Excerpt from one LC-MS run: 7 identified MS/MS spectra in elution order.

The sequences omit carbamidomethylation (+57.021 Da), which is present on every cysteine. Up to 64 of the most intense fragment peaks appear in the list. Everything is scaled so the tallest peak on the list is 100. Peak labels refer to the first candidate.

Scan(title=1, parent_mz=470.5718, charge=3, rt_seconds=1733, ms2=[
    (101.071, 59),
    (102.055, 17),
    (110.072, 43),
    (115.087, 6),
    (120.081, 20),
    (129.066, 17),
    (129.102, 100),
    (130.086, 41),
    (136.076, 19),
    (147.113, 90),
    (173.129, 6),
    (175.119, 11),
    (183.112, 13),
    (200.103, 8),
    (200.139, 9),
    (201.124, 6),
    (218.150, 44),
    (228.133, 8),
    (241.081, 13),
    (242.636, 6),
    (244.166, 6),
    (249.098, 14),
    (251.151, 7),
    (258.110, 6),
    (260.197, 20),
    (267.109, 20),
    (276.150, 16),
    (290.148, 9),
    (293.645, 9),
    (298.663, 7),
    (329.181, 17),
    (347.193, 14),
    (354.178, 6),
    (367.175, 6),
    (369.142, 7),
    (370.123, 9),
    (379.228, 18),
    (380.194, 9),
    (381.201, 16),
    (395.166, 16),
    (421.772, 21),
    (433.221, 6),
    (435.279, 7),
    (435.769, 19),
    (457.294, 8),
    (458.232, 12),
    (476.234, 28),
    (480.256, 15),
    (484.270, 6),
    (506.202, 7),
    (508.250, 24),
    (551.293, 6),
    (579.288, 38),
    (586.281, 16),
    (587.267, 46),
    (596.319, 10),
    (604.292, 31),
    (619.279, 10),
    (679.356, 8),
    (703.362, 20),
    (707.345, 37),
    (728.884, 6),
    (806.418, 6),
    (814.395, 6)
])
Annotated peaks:
147.113 → y1
218.150 → y2
347.193 → y3
476.234 → y4
604.292 → y5
703.362 → y6
129.066 → b2
258.110 → b3
395.166 → b4
508.250 → b5
579.288 → b6
290.148 → b6++
707.345 → b7
354.178 → b7++
806.418 → b8
129.102 → y1-H2O
130.086 → y1-NH3
200.139 → y2-H2O
201.124 → y2-NH3
329.181 → y3-H2O
586.281 → y5-H2O
587.267 → y5-NH3
293.645 → y5-H2O++
814.395 → y7-NH3
101.071 → a2
367.175 → a4
480.256 → a5
551.293 → a6
679.356 → a7
200.103 → internal-AQ
228.133 → internal-QV
249.098 → internal-EH-H2O
251.151 → internal-HL
267.109 → internal-EH
380.194 → internal-EHL
102.055 → imm(E)
110.072 → imm(H)
Candidate peptides:
1) GAEHLAQVQEEAK (99%)
Theoretical neutral mass: 1408.6947 Da
Precursor neutral mass: 1408.694 Da
Order not shown by the fragments: G1-A2

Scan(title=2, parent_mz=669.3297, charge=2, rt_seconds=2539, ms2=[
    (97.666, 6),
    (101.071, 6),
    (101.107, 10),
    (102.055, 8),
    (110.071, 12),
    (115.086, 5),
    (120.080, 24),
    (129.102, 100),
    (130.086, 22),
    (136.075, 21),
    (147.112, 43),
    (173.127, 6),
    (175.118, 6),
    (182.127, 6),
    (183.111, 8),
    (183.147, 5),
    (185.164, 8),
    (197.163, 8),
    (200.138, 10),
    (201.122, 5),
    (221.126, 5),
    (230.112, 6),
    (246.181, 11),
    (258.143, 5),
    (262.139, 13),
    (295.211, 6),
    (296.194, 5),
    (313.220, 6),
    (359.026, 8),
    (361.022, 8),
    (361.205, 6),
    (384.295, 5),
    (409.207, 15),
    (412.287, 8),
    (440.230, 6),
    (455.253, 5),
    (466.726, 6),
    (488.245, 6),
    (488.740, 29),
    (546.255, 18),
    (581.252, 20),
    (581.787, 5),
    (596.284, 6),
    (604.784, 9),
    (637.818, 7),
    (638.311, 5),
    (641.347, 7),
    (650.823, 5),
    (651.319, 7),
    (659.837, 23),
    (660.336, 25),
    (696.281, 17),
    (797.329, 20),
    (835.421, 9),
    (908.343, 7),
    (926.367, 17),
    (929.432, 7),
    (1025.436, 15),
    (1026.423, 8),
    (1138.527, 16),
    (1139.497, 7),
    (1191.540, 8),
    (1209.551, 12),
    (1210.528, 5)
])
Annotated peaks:
147.112 → y1
262.139 → y2
409.207 → y3
581.252 → y5
696.281 → y6
797.329 → y7
926.367 → y8
1025.436 → y9
1138.527 → y10
1209.551 → y11
200.138 → b2
313.220 → b3
412.287 → b4
1191.540 → b11
596.284 → b11++
129.102 → y1-H2O
130.086 → y1-NH3
908.343 → y8-H2O
182.127 → b2-H2O
183.111 → b2-NH3
295.211 → b3-H2O
296.194 → b3-NH3
101.107 → a1
384.295 → a4
660.336 → parent-H2O++
102.055 → imm(E)
120.080 → imm(F)
Candidate peptides:
1) KALVETDGDFDK (99%)
Theoretical neutral mass: 1336.6511 Da
Precursor neutral mass: 1336.645 Da
Order not shown by the fragments: G8-D9

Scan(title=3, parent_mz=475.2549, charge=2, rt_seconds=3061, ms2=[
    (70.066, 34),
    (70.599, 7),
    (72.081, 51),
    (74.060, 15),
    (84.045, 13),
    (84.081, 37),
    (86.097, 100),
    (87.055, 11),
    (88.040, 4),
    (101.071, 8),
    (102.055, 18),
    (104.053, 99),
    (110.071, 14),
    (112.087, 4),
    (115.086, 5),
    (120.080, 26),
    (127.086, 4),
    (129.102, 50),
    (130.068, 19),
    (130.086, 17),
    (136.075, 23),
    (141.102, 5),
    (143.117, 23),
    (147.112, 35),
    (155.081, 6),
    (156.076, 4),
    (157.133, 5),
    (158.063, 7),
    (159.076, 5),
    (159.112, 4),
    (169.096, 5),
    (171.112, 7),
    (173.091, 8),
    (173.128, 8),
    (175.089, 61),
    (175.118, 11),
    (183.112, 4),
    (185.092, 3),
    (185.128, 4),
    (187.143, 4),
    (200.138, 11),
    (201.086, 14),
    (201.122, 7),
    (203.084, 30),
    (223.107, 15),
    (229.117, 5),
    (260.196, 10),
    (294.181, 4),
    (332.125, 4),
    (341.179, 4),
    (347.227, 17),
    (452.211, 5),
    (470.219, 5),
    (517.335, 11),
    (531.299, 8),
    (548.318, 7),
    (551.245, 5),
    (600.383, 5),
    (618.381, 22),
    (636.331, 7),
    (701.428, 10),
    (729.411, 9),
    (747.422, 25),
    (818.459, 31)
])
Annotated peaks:
147.112 → y1
260.196 → y2
347.227 → y3
517.335 → y5
618.381 → y6
747.422 → y7
818.459 → y8
203.084 → b2
332.125 → b3
129.102 → y1-H2O
130.086 → y1-NH3
729.411 → y7-H2O
175.089 → a2
143.117 → internal-GL-CO
159.076 → internal-TG
171.112 → internal-GL
173.091 → internal-AE-CO
173.128 → internal-LS-CO
183.112 → internal-LS-H2O
201.086 → internal-AE
201.122 → internal-LS
74.060 → imm(T)
84.045 → imm(E-H2O)
84.081 → imm(K-NH3)
86.097 → imm(L/I)
102.055 → imm(E)
104.053 → imm(M)
Candidate peptides:
1) MAETGLSLK (99%)
Theoretical neutral mass: 948.4950 Da
Precursor neutral mass: 948.495 Da
Order not shown by the fragments: G5-L6

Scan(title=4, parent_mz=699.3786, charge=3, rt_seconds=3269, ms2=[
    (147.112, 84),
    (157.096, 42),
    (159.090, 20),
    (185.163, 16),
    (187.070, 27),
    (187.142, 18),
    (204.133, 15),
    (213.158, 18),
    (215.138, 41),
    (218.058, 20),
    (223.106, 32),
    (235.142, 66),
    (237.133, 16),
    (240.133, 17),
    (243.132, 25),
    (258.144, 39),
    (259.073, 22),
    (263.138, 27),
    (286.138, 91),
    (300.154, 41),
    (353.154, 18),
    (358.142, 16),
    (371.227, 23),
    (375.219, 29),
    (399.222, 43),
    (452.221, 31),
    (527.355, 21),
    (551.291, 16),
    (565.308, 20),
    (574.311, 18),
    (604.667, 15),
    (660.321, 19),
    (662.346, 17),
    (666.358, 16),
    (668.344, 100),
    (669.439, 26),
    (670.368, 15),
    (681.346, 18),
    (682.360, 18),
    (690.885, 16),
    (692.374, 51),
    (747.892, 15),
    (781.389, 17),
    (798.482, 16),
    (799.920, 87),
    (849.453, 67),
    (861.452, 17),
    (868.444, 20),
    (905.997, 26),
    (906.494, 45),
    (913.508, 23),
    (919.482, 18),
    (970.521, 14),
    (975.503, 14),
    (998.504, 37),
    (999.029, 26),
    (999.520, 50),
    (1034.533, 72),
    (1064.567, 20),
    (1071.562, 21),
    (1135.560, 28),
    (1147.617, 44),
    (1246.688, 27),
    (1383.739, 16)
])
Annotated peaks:
147.112 → y1
375.219 → y3
781.389 → y7
1034.533 → y9
1147.617 → y10
574.311 → y10++
1246.688 → y11
1383.739 → y12
692.374 → y12++
799.920 → y14++
849.453 → y15++
905.997 → y16++
970.521 → y17++
999.029 → y18++
666.358 → y18+++
157.096 → b2
286.138 → b3
399.222 → b4
861.452 → b16++
975.503 → b18++
565.308 → y10-H2O++
747.892 → y13-NH3++
258.144 → a3
371.227 → a4
185.163 → internal-LV-CO
187.070 → internal-GE
213.158 → internal-LV
215.138 → internal-EL-CO
237.133 → internal-HV
243.132 → internal-EL
300.154 → internal-GEL
353.154 → internal-SQH
452.221 → internal-VSQH
660.321 → internal-PRPHGD
906.494 → y16++ isotope
Candidate peptides:
1) VGELVSQHVIPRPHGDVEK (99%)
Theoretical neutral mass: 2095.1174 Da
Precursor neutral mass: 2095.114 Da
Order not shown by the fragments: S6-Q7, P11-R12, P13-D16, V17-E18

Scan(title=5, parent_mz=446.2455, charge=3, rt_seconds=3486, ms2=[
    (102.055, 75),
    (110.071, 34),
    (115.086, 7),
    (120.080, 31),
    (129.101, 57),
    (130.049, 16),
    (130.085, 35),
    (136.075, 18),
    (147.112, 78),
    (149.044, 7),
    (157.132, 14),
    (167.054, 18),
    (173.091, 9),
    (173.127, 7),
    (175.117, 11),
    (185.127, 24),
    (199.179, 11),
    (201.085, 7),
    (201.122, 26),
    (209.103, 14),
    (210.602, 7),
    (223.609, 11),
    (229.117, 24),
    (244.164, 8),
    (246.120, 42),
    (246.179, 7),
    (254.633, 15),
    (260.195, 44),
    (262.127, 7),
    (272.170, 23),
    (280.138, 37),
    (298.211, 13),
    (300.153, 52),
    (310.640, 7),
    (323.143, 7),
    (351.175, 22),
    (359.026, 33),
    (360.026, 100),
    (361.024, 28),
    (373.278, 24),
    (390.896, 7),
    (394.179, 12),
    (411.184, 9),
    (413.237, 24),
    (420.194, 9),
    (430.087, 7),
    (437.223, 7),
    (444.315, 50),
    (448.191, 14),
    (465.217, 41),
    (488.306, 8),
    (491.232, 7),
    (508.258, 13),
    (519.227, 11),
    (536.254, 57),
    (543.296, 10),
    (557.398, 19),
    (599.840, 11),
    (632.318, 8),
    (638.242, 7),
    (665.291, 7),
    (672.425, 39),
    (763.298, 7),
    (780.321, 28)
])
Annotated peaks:
147.112 → y1
260.195 → y2
373.278 → y3
444.315 → y4
557.398 → y5
672.425 → y6
280.138 → b3
351.175 → b4
465.217 → b5
536.254 → b6
665.291 → b7
780.321 → b8
129.101 → y1-H2O
130.085 → y1-NH3
262.127 → b3-H2O
448.191 → b5-NH3
519.227 → b6-NH3
763.298 → b8-NH3
115.086 → a2
437.223 → a5
508.258 → a6
298.211 → internal-LAL
300.153 → internal-DLA
323.143 → internal-HAN
394.179 → internal-AHAN
413.237 → internal-DLAL
102.055 → imm(E)
110.071 → imm(H)
Candidate peptides:
1) AAHANAEDLALIK (99%)
Theoretical neutral mass: 1335.7147 Da
Precursor neutral mass: 1335.715 Da
Order not shown by the fragments: A1-H3

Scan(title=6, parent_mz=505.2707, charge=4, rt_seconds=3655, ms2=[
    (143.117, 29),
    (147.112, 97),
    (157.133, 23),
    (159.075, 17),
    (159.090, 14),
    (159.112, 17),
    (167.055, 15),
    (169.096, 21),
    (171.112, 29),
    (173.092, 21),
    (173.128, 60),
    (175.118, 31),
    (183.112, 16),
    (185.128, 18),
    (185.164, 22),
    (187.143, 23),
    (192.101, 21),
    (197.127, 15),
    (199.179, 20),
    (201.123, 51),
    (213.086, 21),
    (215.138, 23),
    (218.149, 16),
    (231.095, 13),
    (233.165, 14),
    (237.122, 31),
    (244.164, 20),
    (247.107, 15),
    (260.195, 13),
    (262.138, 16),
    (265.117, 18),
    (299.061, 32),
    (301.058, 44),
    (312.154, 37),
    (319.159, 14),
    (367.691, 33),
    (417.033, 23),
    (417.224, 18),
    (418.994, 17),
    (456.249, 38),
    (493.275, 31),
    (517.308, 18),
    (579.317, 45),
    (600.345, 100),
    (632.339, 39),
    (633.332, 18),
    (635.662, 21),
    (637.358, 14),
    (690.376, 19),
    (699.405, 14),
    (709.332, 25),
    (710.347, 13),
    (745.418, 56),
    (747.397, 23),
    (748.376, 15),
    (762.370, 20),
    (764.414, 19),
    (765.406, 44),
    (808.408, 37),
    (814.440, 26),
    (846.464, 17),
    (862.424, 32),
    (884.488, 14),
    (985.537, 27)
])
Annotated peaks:
147.112 → y1
244.164 → y2
884.488 → y8
985.537 → y9
493.275 → y9++
579.317 → y11++
635.662 → y17+++
171.112 → b2
762.370 → b6
143.117 → a2
Candidate peptides:
1) LGCRQFVTATDVVRGNPK (90%)
Theoretical neutral mass: 2017.0527 Da
Precursor neutral mass: 2017.054 Da
Order not shown by the fragments: C3-F6, T8-A9, D11-N16

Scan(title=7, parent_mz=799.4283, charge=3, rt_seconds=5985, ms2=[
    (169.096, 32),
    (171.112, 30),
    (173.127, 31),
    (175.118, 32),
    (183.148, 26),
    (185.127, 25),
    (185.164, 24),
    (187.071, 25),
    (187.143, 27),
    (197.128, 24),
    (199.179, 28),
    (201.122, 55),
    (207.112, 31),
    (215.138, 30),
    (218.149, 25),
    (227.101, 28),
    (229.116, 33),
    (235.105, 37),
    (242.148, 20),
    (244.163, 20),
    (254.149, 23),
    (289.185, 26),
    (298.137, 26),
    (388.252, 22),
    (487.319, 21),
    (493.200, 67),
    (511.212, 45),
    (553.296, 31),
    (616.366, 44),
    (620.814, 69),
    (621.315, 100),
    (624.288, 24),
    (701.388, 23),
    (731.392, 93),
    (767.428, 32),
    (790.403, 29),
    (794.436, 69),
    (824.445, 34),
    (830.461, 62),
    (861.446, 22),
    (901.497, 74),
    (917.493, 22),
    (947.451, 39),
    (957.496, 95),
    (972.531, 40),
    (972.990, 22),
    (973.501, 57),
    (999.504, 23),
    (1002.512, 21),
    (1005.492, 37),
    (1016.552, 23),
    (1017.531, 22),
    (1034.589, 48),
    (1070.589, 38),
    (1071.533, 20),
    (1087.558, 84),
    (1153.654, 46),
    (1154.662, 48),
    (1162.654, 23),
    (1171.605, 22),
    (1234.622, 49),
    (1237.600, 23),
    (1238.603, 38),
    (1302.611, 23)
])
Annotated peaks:
218.149 → y2
289.185 → y3
388.252 → y4
487.319 → y5
244.163 → y5++
616.366 → y6
731.392 → y7
830.461 → y8
901.497 → y9
972.531 → y10
1087.558 → y11
1234.622 → y12
169.096 → b2
298.137 → b3
767.428 → b7
824.445 → b8
1034.589 → b10
1162.654 → b11
201.122 → y2-NH3
242.148 → internal-AAV
Candidate peptides:
1) APELKVEGPIQFDAAVDEVVAAK (99%)
Theoretical neutral mass: 2395.2635 Da
Precursor neutral mass: 2395.263 Da
Order not shown by the fragments: A1-P2, L4-E7, P9-I10, A22-K23

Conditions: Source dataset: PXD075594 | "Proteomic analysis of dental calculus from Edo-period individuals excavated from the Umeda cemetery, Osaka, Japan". Palaeoproteomic analysis of dental calculus from premodern commoners buried in an urban cemetery, used to identify dietary proteins and assess the accessibility of food items. Calculus from each individual was extracted separately, and EDTA and pellet fractions were analysed by LC-MS/MS alongside bone collagen stable isotope analysis. Sample conditions: organism: Homo sapiens; material: dental calculus (archaeological). Peptides were produced with trypsin as the protease. For these measurements the instrument was Q Exactive Plus and fragmentation was done by HCD.